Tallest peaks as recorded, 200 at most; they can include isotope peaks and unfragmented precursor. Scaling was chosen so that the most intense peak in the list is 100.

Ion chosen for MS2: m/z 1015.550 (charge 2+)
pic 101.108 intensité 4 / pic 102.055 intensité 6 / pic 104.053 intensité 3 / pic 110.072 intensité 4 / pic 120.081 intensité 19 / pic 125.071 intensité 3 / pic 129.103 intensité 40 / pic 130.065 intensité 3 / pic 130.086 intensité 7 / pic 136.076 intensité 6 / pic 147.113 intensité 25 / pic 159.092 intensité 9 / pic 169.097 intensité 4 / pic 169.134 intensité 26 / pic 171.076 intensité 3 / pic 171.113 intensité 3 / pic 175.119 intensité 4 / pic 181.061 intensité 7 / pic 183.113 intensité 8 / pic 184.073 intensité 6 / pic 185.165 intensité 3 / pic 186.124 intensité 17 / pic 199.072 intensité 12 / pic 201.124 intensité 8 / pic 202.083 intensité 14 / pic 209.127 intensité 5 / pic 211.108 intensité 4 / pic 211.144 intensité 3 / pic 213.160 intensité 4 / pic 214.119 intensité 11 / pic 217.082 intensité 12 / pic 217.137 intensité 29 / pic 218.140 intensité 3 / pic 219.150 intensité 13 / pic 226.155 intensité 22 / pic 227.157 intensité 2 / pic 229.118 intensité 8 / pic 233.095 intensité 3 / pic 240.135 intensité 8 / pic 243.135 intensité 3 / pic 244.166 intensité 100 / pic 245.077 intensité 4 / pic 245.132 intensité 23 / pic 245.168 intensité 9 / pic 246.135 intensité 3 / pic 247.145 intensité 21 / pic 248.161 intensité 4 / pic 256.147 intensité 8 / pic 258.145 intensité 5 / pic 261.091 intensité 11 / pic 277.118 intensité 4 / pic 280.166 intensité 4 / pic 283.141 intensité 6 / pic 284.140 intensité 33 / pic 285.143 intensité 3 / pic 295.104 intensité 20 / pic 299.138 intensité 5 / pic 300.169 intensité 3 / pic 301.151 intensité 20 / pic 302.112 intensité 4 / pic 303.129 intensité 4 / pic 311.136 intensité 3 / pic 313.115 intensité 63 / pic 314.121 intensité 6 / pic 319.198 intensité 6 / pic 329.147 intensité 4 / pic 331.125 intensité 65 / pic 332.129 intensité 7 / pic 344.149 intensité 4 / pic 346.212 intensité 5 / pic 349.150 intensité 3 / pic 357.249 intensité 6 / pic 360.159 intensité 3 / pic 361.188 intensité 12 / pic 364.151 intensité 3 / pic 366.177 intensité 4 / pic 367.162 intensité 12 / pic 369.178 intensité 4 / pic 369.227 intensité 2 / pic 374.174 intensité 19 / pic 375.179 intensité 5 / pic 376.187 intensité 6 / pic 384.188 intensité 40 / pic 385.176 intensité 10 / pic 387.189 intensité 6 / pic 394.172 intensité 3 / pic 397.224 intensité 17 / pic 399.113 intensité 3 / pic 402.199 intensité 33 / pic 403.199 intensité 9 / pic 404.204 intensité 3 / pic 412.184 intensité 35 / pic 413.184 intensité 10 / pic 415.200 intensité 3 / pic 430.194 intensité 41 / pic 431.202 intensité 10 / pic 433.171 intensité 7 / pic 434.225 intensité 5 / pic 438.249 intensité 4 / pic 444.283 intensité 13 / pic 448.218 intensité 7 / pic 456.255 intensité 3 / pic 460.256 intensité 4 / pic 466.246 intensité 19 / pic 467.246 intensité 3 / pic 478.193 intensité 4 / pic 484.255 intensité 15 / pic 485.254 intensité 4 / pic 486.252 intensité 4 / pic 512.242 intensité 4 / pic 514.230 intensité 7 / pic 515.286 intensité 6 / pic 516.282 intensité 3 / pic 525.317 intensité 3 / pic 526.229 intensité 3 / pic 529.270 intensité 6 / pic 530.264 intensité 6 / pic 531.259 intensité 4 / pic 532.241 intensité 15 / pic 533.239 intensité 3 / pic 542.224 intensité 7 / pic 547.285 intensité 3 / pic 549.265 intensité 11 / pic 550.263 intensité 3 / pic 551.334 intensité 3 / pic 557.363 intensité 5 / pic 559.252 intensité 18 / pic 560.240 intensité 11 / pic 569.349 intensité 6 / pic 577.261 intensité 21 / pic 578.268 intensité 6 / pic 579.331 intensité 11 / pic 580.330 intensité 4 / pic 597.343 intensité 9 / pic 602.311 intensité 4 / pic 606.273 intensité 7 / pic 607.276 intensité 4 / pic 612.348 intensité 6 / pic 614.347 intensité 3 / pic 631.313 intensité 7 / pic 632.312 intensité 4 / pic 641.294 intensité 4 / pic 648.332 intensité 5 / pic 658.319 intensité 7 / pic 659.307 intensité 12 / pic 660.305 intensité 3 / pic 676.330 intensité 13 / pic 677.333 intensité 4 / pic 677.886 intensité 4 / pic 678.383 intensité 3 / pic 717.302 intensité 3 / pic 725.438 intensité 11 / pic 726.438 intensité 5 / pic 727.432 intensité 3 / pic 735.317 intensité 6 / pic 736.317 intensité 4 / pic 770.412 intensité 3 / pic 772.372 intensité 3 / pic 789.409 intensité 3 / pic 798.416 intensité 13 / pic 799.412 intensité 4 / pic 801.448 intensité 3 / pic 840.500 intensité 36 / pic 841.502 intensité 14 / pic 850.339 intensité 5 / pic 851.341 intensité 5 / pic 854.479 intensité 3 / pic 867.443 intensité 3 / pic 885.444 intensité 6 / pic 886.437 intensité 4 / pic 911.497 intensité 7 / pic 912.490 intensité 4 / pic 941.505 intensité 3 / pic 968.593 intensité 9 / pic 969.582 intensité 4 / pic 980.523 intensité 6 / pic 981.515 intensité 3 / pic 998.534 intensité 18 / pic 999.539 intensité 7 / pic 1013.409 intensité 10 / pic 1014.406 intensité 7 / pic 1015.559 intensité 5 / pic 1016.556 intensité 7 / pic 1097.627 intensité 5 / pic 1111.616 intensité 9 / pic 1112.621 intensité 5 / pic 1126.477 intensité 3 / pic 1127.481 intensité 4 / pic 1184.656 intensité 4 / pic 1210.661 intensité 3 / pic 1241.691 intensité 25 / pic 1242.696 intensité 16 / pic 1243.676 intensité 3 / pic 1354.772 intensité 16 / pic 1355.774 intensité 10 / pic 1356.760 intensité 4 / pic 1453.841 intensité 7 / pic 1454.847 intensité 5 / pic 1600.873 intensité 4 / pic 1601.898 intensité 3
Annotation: y1 147.113, y2 244.166, y3 357.249, y4 444.283, y5 557.363, y7 840.500, y8 968.593, y9 1097.627, y10 1184.656, y11 1241.691, y12 1354.772, y12^2 677.886, y13 1453.841, y13^2 727.432, b2 217.082, b3 331.125, b4 430.194, b5 577.261, b6 676.330, b7 789.409, y1-H2O 129.103, y1-NH3 130.086, y2-H2O 226.155, y6-H2O 725.438, y11-H2O^2 612.348, b2-H2O 199.072, b3-H2O 313.115, b4-H2O 412.184, b5-H2O 559.252, b5-NH3 560.240, b6-H2O 658.319, b6-NH3 659.307, a1 102.055, a3 303.129, a4 402.199, a5 549.265, a6 648.332, int IG 171.113, int IS-H2O 183.113, int SN-H2O 184.073, int VI-CO 185.165, int NV-CO 186.124, int IS 201.124, int SN 202.083, int LP 211.144, int VI 213.160, int NV 214.119, int VF-CO 219.150, int EK-H2O 240.135, int VF 247.145, int PW-CO 256.147, int EK 258.145, int SNV-H2O 283.141, int PW 284.140, int WI 300.169, int SNV 301.151, int VFV 346.212, int NVF 361.188, int IGSE 387.189, int PWI 397.224, int SNVF 448.218, int NVFV 460.256, int PWIS 484.255, int KPWI 525.317, int PWISL 597.343, Imm-K 101.108, Imm-F 120.081, Imm-W 159.092, y2-H2O iso1 227.157, y2 iso1 245.168, int PW iso1 285.143, b3-H2O iso1 314.121, b3 iso1 332.129, a4 iso1 403.199, a4 iso2 404.204, b4-H2O iso1 413.184, int PWIS iso1 485.254, a5 iso1 550.263, b5 iso1 578.268, b6-NH3 iso1 660.305, b6 iso1 677.333, y12^2 iso1 678.383, y6-H2O iso1 726.438, y7 iso1 841.502, y11 iso1 1242.696, y12 iso1 1355.774, y13 iso1 1454.847
Sequences that fit: {"ESNVFVIGSEKPWISLPK": "99%"}
Matched intensity: 62%
Bond coverage: 15 of 17
Source protein: 40S ribosomal protein S4 (NCU02181, Q7SE03)
Protein's organism: Neurospora crassa
Measured neutral mass: 2029.085 Da

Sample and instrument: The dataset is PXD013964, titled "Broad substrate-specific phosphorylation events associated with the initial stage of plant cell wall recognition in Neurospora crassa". The sample comes from Neurospora crassa. Sample conditions: strain: FGSC 2489; genotype: wild type; medium: Vogel's salts, pre-grown on 2% sucrose; treatment: D-galacturonic acid + L-rhamnose; dose: 1 mM each; time: 2 minute. Digestion protease: trypsin. The experiment used Q Exactive as its mass spectrometer.